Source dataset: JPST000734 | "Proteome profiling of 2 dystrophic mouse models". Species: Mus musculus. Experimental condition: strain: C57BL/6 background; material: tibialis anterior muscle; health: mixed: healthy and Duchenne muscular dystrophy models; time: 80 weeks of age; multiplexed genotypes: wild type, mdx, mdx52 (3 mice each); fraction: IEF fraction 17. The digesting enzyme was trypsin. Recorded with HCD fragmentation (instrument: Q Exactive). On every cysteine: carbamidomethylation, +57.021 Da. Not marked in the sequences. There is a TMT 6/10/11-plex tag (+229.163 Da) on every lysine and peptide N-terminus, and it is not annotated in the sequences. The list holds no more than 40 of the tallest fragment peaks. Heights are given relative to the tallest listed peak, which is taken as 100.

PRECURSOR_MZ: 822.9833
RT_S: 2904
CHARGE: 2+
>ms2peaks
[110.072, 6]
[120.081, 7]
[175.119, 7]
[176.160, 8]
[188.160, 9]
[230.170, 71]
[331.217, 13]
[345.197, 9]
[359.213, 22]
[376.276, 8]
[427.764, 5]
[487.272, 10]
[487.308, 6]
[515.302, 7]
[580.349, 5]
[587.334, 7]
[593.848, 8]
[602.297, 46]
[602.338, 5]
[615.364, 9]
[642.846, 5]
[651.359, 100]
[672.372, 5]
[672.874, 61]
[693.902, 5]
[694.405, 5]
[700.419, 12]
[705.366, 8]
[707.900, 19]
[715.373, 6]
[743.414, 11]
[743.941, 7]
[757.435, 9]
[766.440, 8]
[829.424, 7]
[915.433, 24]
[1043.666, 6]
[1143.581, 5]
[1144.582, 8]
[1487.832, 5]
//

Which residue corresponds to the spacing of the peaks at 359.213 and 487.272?
The step is 128.059; glutamine (Q) has residue mass 128.059 and matches it.

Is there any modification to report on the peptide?
No, nothing to report.

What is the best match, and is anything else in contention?
EQDINKDLVI, very high, 99%

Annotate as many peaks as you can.
tag ion at 230.170, a1 at 331.217, b1 at 359.213, b2 at 487.272, internal NKD at 587.334, b6^2+ at 593.848, b3 at 602.297, b7-NH3^2+ at 642.846, b7^2+ at 651.359, internal DINK at 700.419, b8^2+ at 707.900, b9^2+ at 757.435, b5 at 829.424, y7 at 1043.666

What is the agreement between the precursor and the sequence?
Theoretical m/z 822.9823; mass error +1.3 ppm.

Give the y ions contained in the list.
y7.

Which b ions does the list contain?
b1, b2, b3, b5, b6, b7, b8 and b9.

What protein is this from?
SPARC (Sparc, P07214), residues 293 to 302.